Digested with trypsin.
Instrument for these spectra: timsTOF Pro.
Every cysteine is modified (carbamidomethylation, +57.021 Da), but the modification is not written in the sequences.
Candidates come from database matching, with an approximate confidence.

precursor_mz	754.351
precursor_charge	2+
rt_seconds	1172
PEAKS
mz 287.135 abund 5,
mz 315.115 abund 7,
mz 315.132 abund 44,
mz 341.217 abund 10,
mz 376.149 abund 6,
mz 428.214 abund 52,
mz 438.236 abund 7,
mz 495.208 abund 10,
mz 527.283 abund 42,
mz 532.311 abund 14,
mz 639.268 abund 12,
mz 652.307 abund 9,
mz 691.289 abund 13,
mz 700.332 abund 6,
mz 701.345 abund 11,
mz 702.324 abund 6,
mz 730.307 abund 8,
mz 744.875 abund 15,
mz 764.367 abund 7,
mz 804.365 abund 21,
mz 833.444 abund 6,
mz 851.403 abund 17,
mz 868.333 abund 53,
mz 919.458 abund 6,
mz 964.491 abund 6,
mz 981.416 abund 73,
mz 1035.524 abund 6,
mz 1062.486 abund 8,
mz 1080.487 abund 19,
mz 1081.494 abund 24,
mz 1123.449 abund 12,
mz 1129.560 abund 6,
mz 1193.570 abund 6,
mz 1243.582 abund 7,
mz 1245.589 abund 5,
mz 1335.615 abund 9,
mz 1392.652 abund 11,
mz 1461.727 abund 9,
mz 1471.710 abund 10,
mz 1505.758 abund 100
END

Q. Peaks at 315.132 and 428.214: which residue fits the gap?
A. The gap comes to 113.082. The residue that fits is leucine or isoleucine (L/I), residue mass 113.084.

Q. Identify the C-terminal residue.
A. It is lysine (K).

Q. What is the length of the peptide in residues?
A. Peptide length = 15 residues.

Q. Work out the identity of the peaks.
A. 287.135 -> a4; 315.132 -> b4; 341.217 -> int(GALV); 428.214 -> b5; 495.208 -> y4; 527.283 -> b6; 639.268 -> y6; 652.307 -> y13-H2O++; 868.333 -> y8; 981.416 -> y9; 1062.486 -> y10-H2O; 1080.487 -> y10; 1081.494 -> y10 13C; 1193.570 -> y11; 1392.652 -> y14

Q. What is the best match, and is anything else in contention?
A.
1) DAGALVIDNGSGMCK (0.99)

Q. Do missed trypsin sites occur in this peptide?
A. There are none.

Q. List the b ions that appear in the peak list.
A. b4, b5 and b6.

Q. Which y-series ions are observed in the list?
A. y4, y6, y8, y9, y10, y11 and y14.

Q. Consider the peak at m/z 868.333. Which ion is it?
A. m/z 868.333 represents y8, namely the last 8 residues (DNGSGMCK), charge 1+.